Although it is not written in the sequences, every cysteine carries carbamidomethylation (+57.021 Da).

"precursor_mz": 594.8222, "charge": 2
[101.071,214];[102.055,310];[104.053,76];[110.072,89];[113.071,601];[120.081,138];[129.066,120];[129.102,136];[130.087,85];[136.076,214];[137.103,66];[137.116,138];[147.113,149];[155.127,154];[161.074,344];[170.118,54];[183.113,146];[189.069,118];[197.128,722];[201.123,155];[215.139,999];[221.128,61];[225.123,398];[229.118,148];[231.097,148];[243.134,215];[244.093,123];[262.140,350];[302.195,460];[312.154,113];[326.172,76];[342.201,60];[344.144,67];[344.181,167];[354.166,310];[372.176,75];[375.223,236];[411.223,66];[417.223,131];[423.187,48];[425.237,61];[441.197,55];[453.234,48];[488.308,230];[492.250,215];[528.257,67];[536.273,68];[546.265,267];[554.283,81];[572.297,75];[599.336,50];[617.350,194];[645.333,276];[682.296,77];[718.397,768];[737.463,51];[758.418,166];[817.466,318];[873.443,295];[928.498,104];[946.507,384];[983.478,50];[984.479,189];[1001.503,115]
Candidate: EIQ(deam)VTELLDK
How sure: very high
Alternatives: none
Modifications: deamidation on Q3; Chemical formula: C52H89N11O20; Monoisotopic mass: 1187.6285 Da; Mass error: +1.1 ppm; Share of listed intensity explained: 51%; Cleavages seen: 8 of 9
Fragment annotation:
147.113 → y1
262.140 → y2
375.223 → y3
488.308 → y4
617.350 → y5
718.397 → y6
817.466 → y7
946.507 → y8
243.134 → b2
372.176 → b3
572.297 → b5
129.102 → y1-H2O
130.087 → y1-NH3
599.336 → y5-H2O
928.498 → y8-H2O
225.123 → b2-H2O
354.166 → b3-H2O
453.234 → b4-H2O
554.283 → b5-H2O
102.055 → a1
215.139 → a2
344.181 → a3
183.113 → internal VT-H2O
201.123 → internal VT
229.118 → internal Q(deam)V
231.097 → internal TE
342.201 → internal IQ(deam)V

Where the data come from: Sample organism: Homo sapiens. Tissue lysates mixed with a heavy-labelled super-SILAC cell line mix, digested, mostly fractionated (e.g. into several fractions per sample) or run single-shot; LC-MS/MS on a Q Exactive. The proteins were cleaved with trypsin. Tandem mass spectra were obtained by HCD.